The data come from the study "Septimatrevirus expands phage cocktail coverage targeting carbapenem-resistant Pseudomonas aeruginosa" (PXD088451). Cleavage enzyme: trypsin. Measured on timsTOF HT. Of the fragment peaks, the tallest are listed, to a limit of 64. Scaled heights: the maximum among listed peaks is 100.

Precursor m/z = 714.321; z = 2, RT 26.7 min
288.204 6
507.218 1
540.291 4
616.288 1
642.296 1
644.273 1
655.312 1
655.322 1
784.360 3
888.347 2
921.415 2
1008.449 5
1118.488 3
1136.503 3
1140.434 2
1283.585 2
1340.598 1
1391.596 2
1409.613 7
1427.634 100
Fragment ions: p 1427.634; y2 288.204; y8 1008.449; y4 540.291; y6 784.360; y9 1136.503; y9-H2O 1118.488; y10 1283.585; y7 921.415; b8 888.347; b10 1140.434; y5 655.312; y10++ 642.296; b5 507.218; b6 644.273; y11 1340.598
Possible peptides:
#1 SGFQSHEDHDLR [99%]
Mods: none | Elemental formula: C59H86N20O22 | Monoisotopic mass: 1426.6226 Da | Bonds covered: 9 of 11 | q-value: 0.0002 | Observed mass: 1426.627 Da